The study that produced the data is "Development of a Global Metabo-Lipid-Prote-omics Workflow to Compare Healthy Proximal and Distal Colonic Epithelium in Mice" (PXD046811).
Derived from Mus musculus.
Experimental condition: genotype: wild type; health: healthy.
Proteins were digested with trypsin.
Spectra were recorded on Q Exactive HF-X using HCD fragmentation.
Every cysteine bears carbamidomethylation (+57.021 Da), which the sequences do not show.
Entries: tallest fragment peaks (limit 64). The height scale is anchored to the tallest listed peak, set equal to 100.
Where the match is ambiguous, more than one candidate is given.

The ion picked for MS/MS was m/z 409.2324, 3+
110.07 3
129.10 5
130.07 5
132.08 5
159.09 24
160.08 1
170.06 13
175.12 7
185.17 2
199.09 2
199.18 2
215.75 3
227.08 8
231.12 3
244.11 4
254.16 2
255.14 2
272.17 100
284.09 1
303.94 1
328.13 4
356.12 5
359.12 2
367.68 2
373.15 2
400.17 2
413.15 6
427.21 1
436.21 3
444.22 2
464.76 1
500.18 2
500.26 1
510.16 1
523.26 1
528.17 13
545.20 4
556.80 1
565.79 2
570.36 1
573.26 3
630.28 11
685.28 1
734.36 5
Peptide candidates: {"IIKHPNFNSR": 0.90}
Formula: C55H88N18O14 | Observed mass: 1224.675 Da | Order not shown by the fragments: P5-N6, F7-S9
Assigned peaks: 110.07 (H immonium) | 175.12 (y1) | 199.18 (a2) | 367.68 (y6++) | 427.21 (y7-H2O++) | 436.21 (y7++) | 500.26 (y8++) | 523.26 (y4) | 556.80 (y9++) | 734.36 (y6)